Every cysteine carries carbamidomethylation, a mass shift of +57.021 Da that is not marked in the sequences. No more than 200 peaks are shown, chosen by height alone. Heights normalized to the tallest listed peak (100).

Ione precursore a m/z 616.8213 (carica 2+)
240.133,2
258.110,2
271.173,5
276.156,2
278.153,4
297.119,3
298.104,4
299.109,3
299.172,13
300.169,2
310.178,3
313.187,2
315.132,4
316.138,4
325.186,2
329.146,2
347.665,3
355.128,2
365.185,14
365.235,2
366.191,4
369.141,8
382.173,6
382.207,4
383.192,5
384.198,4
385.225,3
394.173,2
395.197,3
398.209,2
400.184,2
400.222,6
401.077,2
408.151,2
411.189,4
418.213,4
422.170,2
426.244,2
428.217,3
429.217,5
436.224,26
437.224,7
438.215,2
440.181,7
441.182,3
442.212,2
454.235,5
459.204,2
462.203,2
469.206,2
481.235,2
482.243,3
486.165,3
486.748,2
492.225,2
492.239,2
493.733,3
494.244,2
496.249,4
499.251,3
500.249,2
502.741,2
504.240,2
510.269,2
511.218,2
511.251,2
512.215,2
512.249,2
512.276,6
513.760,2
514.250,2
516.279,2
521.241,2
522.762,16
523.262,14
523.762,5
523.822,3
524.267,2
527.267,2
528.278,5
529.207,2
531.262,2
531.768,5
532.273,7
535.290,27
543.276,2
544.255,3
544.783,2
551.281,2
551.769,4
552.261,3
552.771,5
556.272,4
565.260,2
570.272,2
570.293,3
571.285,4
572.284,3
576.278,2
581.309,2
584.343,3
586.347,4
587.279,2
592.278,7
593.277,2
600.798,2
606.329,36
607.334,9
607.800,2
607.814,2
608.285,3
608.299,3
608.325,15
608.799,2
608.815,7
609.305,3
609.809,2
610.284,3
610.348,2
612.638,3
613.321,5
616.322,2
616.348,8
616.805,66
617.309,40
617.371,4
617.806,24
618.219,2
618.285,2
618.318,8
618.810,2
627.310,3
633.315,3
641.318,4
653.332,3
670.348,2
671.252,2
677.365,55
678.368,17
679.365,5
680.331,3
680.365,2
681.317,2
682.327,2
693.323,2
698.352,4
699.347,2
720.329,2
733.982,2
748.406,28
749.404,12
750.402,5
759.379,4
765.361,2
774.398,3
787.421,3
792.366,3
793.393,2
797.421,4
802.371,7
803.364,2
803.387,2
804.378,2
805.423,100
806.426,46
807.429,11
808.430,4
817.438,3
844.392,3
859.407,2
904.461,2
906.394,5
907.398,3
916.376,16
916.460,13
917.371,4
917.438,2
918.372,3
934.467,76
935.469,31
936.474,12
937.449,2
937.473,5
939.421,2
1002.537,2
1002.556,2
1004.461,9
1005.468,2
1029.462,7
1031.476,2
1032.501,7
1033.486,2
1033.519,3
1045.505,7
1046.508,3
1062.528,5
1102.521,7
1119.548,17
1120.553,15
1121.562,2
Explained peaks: y9 = 805.423, y10 = 934.467, y7 = 677.365, y9 M+1 = 806.426, y6 = 606.329, y10 M+1 = 935.469, y8 = 748.406, y5 = 535.290, y4 = 436.224, y7 M+1 = 678.368, y12 = 1119.548, y11-H2O++ = 522.762, y12 M+1 = 1120.553, y11-H2O++ M+1 = 523.262, y3 = 365.185, b3 = 299.172, y10-H2O = 916.460, y10 M+2 = 936.474, y8 M+1 = 749.404, y9 M+2 = 807.429, y6 M+1 = 607.334, y12-NH3 = 1102.521, y11++ M+1 = 532.273, y4 M+1 = 437.224, y11-NH3 = 1045.505, a4 = 400.222, y11++ = 531.768, a6 = 528.278, y7 M+2 = 679.365, y11-H2O++ M+2 = 523.762, y8 M+2 = 750.402, y11 = 1062.528, y10 M+3 = 937.473, a3 = 271.173, y12-NH3++ = 551.769, b6 = 556.272, y9 M+3 = 808.430, y2 = 278.153, internal GQE = 315.132, b9 = 797.421, b4-NH3 = 411.189, y3 M+1 = 366.191, y4-H2O = 418.213, b8 = 698.352, parent-NH3++ = 608.299, y11-NH3 M+1 = 1046.508, y9-H2O = 787.421, b7-NH3 = 610.284, b8-H2O = 680.331, internal GQE-H2O = 297.119, parent-NH3++ M+2 = 609.305, b4 = 428.217, b7 = 627.310, b8-NH3 = 681.317, internal QE = 258.110, internal EGAA = 329.146, y11-H2O++ M+3 = 524.267, y7 M+3 = 680.365, internal AAAV = 313.187, y12 M+2 = 1121.562, parent-H2O++ = 607.814, parent-NH3++ M+1 = 608.799, parent-NH3++ M+3 = 609.809, y10-NH3 = 917.438, a8 = 670.348
Top hit: LGQEGAAAVASMK
Reliability: 0.99
Modifications: none | Formula: C51H89N15O18S | Precursor error: +4.0 ppm | Share of listed intensity explained: 58% | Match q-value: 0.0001 | Precursor neutral mass: 1231.628 Da | Residues whose order the peaks leave open: M12-K13

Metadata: The biological source of the sample is Adineta vaga. Recorded for this sample: material: whole animal soluble protein extract. The digesting enzyme was trypsin. Instrument = timsTOF Pro.